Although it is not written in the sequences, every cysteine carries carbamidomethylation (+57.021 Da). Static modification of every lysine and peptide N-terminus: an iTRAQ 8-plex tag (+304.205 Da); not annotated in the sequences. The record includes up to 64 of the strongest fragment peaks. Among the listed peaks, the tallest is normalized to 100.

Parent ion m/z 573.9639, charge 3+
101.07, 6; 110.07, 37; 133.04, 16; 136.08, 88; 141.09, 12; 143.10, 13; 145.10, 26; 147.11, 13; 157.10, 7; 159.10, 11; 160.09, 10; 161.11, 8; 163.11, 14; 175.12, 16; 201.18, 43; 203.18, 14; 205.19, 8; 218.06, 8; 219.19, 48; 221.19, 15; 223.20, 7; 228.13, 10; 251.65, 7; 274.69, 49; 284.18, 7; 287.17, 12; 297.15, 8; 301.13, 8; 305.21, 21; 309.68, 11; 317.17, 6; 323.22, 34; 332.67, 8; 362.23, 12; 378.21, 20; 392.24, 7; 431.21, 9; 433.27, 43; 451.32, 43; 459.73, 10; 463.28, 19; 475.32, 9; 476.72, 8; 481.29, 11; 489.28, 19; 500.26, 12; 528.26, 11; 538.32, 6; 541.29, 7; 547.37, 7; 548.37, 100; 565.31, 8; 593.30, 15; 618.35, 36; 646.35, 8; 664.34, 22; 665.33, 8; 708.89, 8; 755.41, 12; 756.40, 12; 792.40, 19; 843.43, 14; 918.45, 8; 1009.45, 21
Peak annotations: y1 +K = 451.32 | y2 +P = 548.37 | y2 2+ = 274.69 | b1 +Q = 433.27 | b2 +C = 593.30 | b3 +A = 664.34 | b4 +Q = 792.40 | b6 +CG = 1009.45 | a2 = 565.31 | immonium Q = 101.07 | immonium C(cam) = 133.04 | immonium Y = 136.08
Ranked matches:
1. QCAQCGYPK | 0.99
Mods: only the fixed ones
Molecular formula: C59[13C]14H118N20[15N]2O21S2
Theoretical neutral mass: 1718.8694 Da
Explained intensity: 38%
Bond coverage: 7 of 8
From protein: 60S ribosomal protein L37 (C7M84_007676, A0A423TBT2)
Protein positions: 33-41
Protein's organism: Penaeus vannamei
Observed mass: 1718.870 Da

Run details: The sample under study is from Penaeus vannamei. Conditions of this sample: material: hepatopancreas; treatment: white spot syndrome virus infection; time: 12 h post infection. Cleaved with trypsin. Data were collected on Q Exactive HF.